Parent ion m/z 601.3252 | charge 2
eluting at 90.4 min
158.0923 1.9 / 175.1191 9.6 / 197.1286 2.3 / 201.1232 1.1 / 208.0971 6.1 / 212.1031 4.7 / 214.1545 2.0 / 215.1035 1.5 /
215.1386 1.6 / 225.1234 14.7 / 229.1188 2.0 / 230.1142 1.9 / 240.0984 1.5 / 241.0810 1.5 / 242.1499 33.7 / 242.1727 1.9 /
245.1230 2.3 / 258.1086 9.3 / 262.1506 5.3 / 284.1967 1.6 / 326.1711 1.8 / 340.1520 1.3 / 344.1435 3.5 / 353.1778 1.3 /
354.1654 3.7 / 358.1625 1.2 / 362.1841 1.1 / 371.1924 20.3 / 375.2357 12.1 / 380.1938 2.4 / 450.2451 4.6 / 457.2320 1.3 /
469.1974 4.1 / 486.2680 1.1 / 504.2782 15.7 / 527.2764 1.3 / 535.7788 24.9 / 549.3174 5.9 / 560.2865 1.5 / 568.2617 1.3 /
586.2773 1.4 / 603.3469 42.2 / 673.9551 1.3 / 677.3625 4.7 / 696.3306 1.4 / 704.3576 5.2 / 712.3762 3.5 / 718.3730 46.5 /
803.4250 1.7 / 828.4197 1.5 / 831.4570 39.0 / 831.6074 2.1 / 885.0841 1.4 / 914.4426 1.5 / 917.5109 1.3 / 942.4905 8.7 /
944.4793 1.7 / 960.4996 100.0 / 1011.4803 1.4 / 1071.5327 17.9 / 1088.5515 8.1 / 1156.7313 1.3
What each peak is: y1-NH3 158.0923; y1 175.1191; int(LS) 201.1232; a2 214.1545; int(DV) 215.1035; b2-NH3 225.1234; int(ID) 229.1188; int(QE-CO) 230.1142; int(QE-H2O) 240.0984; b2 242.1499; y2-NH3 245.1230; int(QE) 258.1086; y2 262.1506; int(EID-H2O) 340.1520; int(DVE) 344.1435; b3-H2O 353.1778; b3-NH3 354.1654; int(EID) 358.1625; b3 371.1924; y3 375.2357; int(EIDV) 457.2320; y4-H2O 486.2680; y4 504.2782; y9-H2O++ 535.7788; y5 603.3469; y6 718.3730; y7 831.4570; y8-H2O 942.4905; y8 960.4996; y9-NH3 1071.5327; y9 1088.5515
Best hit: IQEIDVELSR
Confidence: 0.99
Modifications: none | Formula: C51H88N14O19 | Calculated monoisotopic mass: 1200.6350 Da | Matched intensity: 85% | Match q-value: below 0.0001 | Protein's organism: Bdellovibrio bacteriovorus
Likely also present: ELHPTVPNSDYVQFR (3+), giving b3 380.1938; y3 450.2451; y4 549.3174; b6 677.3625; y5 712.3762; y7 914.4426

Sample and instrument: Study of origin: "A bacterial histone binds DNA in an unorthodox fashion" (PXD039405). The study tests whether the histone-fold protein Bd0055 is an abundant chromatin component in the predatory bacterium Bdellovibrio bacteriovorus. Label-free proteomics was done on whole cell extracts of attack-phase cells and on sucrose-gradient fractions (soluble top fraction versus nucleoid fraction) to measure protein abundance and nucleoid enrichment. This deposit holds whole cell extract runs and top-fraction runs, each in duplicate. Recorded for this sample: organism: Bdellovibrio bacteriovorus; material: cells; extract: whole cell extract; method: Q Exactive, HCD, 120 min gradient. Enzyme used for proteolysis: trypsin. For these spectra the fragmentation method was HCD.